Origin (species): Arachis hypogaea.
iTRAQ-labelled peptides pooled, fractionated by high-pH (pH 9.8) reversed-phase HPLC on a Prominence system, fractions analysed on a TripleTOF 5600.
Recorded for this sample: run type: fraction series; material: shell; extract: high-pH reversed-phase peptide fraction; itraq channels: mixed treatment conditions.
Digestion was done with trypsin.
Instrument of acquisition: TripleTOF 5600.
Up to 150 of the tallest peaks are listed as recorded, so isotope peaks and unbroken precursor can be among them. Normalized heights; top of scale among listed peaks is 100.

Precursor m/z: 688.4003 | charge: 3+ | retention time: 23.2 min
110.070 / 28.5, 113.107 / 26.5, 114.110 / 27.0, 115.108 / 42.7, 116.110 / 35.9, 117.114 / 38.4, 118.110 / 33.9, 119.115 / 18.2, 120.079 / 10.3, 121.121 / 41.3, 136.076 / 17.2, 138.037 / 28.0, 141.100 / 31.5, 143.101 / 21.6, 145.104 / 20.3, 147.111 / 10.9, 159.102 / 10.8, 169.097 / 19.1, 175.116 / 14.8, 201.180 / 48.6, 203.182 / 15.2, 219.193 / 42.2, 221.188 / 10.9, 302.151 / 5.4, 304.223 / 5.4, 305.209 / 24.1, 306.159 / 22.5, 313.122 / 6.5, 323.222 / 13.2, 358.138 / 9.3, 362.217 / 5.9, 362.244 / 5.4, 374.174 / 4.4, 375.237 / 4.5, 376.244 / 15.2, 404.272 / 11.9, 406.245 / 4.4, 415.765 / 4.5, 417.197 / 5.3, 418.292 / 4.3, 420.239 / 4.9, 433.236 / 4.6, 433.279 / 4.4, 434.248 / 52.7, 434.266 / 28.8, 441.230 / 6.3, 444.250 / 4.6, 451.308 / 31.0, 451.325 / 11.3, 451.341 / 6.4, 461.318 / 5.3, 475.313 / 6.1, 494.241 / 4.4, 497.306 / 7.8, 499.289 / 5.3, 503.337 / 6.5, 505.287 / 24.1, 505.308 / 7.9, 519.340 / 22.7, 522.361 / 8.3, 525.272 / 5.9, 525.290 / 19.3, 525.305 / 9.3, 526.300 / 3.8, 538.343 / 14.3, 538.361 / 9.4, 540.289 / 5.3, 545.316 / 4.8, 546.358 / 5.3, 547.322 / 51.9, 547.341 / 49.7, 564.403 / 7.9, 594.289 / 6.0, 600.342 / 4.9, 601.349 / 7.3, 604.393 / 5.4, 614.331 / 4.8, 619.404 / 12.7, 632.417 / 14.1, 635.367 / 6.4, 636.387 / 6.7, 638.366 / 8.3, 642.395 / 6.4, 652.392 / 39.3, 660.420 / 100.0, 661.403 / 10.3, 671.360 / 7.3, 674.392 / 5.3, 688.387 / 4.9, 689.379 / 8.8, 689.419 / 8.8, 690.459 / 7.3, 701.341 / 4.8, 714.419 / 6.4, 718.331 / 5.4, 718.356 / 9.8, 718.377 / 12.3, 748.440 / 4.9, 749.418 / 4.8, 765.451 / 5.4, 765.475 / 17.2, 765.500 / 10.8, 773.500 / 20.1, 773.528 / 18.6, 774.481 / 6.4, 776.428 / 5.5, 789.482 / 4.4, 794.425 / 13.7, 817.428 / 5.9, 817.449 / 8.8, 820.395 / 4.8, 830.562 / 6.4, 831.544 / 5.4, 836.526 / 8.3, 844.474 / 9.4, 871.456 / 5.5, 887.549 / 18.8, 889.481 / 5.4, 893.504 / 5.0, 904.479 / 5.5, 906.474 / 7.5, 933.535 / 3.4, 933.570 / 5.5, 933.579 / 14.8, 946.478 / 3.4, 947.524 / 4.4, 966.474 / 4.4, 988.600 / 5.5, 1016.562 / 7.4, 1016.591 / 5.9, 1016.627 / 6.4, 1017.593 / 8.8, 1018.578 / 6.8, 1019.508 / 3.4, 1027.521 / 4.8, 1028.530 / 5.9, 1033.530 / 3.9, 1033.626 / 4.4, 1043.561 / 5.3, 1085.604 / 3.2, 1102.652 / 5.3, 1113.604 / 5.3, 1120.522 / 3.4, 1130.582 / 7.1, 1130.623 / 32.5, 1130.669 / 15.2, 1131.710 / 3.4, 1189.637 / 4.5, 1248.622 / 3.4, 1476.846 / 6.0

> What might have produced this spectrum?
(+304.21)-ELIIGGENPALNSK(+304.21)
How sure: 0.99
Close rivals: -

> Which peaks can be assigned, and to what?
451.325 -> y1, 538.343 -> y2, 652.392 -> y3, 765.475 -> y4, 836.526 -> y5, 933.570 -> y6, 434.248 -> b1, 547.341 -> b2, 660.420 -> b3, 773.500 -> b4, 887.549 -> b6, 1016.591 -> b7, 1130.623 -> b8, 635.367 -> y3-NH3, 748.440 -> y4-NH3, 1113.604 -> b8-NH3, 519.340 -> a2, 632.417 -> a3, 988.600 -> a7, 358.138 -> int(GGEN), 113.107 -> tag reporter, 114.110 -> tag reporter, 115.108 -> tag reporter, 116.110 -> tag reporter, 117.114 -> tag reporter, 118.110 -> tag reporter, 119.115 -> tag reporter, 121.121 -> tag reporter
Probably mixed in: (+304.21)-AEPSQQTMAVPSLDMR (3+), giving 306.159 -> y2, 689.379 -> b4, 718.356 -> y6, 817.428 -> b5, 1248.622 -> b9